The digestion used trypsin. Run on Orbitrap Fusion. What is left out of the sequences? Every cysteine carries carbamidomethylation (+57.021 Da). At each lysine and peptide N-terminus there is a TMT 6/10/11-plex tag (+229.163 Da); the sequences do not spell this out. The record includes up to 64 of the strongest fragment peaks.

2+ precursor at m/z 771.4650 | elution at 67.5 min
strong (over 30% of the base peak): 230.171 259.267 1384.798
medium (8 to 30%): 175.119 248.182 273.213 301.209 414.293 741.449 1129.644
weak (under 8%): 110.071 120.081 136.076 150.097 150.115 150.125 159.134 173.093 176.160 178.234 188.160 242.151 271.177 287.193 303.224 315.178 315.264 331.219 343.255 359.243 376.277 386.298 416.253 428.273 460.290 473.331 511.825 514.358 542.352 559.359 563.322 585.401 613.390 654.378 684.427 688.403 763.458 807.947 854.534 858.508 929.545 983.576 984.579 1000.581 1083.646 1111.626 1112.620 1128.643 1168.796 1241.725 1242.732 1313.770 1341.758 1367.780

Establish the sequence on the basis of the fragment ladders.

For precursor m/z 771.4650 and charge 2+: neutral mass 1540.915 Da.

The y series is read from the C-terminus and starts from water plus a proton (19.018):
y1 175.119: +156.101 = R
y3 359.243: +184.124 = perhaps A + L/I (order unknown)
y4 460.290: +101.047 = T
y5 559.359: +99.069 = V
y6 688.403: +129.044 = E
y8 858.508: +170.105 = perhaps A + V, or G + L/I (order unknown)
y9 929.545: +71.037 = A
y10 1000.581: +71.036 = A
y11 1128.643: +128.062 = Q
y12 1241.725: +113.082 = L/I
Going from the last y ion to the whole peptide (MH+): 300.20 = A with the terminal +229.16

b ions in order from the N-terminus, measured from a proton (1.007):
b1 301.209: +300.202 = A with the terminal +229.16
b2 414.293: +113.084 = L/I
b3 542.352: +128.059 = Q
b4 613.390: +71.038 = A
b5 684.427: +71.037 = A
b6 741.449: +57.022 = G
b7 854.534: +113.085 = L/I
b8 983.576: +129.042 = E

From these steps alone: ALQAAGLEVT[gap 184.124]R. L = Leu or Ile.

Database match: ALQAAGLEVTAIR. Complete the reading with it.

184.124: AI, 184.121 by calculation
Calculated mass 1540.914 Da; observed 1540.915 Da.

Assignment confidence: 99%
Assignments:
* 175.119 = y1
* 230.171 = cleaved tag
* 242.151 = AGL internal
* 271.177 = y2-17
* 273.213 = a1
* 301.209 = b1
* 359.243 = y3
* 386.298 = a2
* 414.293 = b2
* 460.290 = y4
* 514.358 = a3
* 542.352 = b3
* 559.359 = y5
* 613.390 = b4
* 684.427 = b5
* 688.403 = y6
* 741.449 = b6
* 854.534 = b7
* 858.508 = y8
* 929.545 = y9
* 983.576 = b8
* 984.579 = b8 isotope
* 1000.581 = y10
* 1128.643 = y11
* 1241.725 = y12